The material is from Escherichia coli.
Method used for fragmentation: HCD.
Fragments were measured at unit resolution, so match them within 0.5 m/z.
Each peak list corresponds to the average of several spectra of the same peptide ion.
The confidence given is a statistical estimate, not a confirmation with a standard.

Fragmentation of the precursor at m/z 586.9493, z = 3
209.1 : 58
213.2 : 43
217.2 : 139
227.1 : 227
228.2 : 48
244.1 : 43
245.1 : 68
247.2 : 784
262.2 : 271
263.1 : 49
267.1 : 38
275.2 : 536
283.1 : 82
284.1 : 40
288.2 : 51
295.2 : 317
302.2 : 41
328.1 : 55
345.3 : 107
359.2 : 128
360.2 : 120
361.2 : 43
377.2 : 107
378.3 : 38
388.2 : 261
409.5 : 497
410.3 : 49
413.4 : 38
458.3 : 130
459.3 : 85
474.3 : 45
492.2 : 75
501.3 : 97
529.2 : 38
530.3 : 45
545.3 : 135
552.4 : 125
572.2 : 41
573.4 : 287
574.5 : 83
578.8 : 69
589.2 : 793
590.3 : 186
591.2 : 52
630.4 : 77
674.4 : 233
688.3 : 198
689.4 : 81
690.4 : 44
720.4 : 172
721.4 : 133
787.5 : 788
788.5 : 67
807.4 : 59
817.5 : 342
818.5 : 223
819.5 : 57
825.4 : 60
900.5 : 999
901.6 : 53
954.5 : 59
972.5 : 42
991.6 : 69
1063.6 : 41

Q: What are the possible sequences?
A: YFTEAGVGFVVPDDSR
Match probability: 99%
Could also be: -

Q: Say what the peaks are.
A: y2-H2O+ (244.1) | y2-NH3+ (245.1) | y2+ (262.2) | a2+ (283.1) | y5++ (295.2) | y3-H2O+ (359.2) | y3+ (377.2) | y3+ iso1 (378.3) | b8++ (413.4) | y4+ (492.2) | y5-NH3+ (572.2) | y5+ (589.2) | y5+ iso1 (590.3) | y13++ (674.4) | y6+ (688.3) | y6+ iso1 (689.4) | y7+ (787.5) | y7+ iso1 (788.5) | b8-H2O+ (807.4) | b8+ (825.4) | b9-H2O+ (954.5) | b9+ (972.5) | y9+ (991.6)

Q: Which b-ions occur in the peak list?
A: b8 and b9.

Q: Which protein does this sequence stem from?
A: Ribonuclease R (rnr, P21499), residues 156 to 171.

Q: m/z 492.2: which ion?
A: Ion y4+ is the peak at m/z 492.2: the last 4 residues (DDSR), charge 1+.